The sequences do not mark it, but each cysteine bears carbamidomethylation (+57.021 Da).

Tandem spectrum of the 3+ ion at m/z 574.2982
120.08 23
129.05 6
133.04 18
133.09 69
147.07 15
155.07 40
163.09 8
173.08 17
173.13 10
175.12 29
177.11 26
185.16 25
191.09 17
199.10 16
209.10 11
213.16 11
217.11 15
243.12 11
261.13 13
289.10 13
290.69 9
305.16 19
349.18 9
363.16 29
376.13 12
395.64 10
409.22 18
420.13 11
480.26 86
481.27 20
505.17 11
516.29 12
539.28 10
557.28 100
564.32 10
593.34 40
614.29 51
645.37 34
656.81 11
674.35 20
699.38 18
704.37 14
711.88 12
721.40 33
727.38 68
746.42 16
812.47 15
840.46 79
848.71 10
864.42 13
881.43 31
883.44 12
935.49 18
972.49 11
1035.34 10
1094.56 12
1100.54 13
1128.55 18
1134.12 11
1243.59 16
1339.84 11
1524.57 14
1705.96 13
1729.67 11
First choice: (fo)-VTNRDIICQIAYAR, 80%
Explained peaks:
120.08 23 ?
129.05 6 ?
133.04 18 immonium C(cam)
133.09 69 ?
147.07 15 ?
155.07 40 ?
163.09 8 ?
173.08 17 ?
173.13 10 ?
175.12 29 y1
177.11 26 ?
185.16 25 ?
191.09 17 ?
199.10 16 ?
209.10 11 ?
213.16 11 ?
217.11 15 ?
243.12 11 ?
261.13 13 ?
289.10 13 ?
290.69 9 ?
305.16 19 ?
349.18 9 ?
363.16 29 ?
376.13 12 ?
395.64 10 ?
409.22 18 y3
420.13 11 ?
480.26 86 y4
481.27 20 ?
505.17 11 ?
516.29 12 ?
539.28 10 ?
557.28 100 ?
564.32 10 ?
593.34 40 y5
614.29 51 b5
645.37 34 ?
656.81 11 ?
674.35 20 ?
699.38 18 a6
704.37 14 y6-NH3
711.88 12 ?
721.40 33 y6
727.38 68 b6
746.42 16 ?
812.47 15 a7
840.46 79 b7
848.71 10 ?
864.42 13 ?
881.43 31 y7
883.44 12 ?
935.49 18 ?
972.49 11 ?
1035.34 10 ?
1094.56 12 ?
1100.54 13 ?
1128.55 18 b9
1134.12 11 ?
1243.59 16 ?
1339.84 11 ?
1524.57 14 ?
1705.96 13 ?
1729.67 11 ?

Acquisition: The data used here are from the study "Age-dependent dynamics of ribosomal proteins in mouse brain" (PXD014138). The sample derives from Mus musculus. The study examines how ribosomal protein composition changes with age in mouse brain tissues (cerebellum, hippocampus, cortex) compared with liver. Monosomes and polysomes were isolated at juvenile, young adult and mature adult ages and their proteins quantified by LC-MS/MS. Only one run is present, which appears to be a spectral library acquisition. Recorded for this sample: strain: CD-1 IGS. The proteins were cleaved with trypsin. Data acquired on Orbitrap Fusion.